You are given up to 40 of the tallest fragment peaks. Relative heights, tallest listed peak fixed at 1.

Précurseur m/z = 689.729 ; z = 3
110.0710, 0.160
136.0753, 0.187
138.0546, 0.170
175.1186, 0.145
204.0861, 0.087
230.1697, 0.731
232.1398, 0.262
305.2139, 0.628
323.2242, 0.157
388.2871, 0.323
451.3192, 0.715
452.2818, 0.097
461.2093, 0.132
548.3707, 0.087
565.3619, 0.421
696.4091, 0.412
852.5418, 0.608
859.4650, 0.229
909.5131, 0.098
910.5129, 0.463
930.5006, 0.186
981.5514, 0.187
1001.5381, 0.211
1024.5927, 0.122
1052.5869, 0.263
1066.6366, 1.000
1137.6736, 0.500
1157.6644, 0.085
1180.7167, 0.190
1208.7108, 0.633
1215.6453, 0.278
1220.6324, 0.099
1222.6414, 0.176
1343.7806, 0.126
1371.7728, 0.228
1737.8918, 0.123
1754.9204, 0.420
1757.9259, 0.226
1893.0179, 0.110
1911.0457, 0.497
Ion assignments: 451.32 y1 +K[+304.2071], 565.36 y2 +N, 859.47 y4 +YM, 930.50 y5 +A, 1001.54 y6 +A, 852.54 b2 +[+304.2071]-K[+304.2071]D, 1066.64 b4 +VD, 1137.67 b5 +A, 1208.71 b6 +A, 1371.77 b7 +Y, 1180.72 a6, 1343.78 a7, 136.08 immonium Y, 305.21 intact tag
Best candidate: [+304.2071]-K[+304.2071]DVDAAYMNK[+304.2071] (confidence 99%)
Modifications: a TMTpro tag on the N-terminus, a TMTpro tag on K1 and a TMTpro tag on K10; Monoisotopic mass: 2066.1652 Da; Explained intensity: 50%; Backbone bonds with an ion: 7 of 9

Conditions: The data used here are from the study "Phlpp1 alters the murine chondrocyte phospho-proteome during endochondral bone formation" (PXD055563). Sample from Mus musculus. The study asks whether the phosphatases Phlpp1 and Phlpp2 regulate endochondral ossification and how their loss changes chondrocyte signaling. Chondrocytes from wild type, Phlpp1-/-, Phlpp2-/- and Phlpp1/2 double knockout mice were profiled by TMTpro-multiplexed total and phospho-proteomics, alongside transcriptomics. The sample: material: chondrocytes; extract: total protein (unenriched); fraction: 09. Digestion was done with trypsin. The measurements were made on Orbitrap Fusion Lumos.